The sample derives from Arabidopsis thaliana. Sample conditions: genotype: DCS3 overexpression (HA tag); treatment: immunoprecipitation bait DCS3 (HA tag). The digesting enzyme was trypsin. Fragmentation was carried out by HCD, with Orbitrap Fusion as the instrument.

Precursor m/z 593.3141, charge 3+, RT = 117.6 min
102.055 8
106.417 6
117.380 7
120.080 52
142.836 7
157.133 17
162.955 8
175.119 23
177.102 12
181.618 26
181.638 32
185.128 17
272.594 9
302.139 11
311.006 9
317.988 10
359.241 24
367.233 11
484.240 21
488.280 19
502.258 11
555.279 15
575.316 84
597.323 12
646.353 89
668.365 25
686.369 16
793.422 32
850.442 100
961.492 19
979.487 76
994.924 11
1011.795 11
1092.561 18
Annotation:
102.055 immonium E
120.080 immonium F
157.133 a2
175.119 y1
185.128 b2
359.241 y3
367.233 b4-H2O
488.280 y4
575.316 y5
646.353 y6
668.365 b7-H2O
686.369 b7
793.422 y7
850.442 y8
979.487 y9
1092.561 y10
Rank 1: IASISDVIEGFASEALR
P(correct): 99%
Other possibilities: n/a
Matched intensity: 72%
Backbone bonds with an ion: 10 of 16
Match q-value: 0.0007
Neutral mass: 1776.920 Da
Stretches of unproven order: I1-A2, S3-V7, A15-L16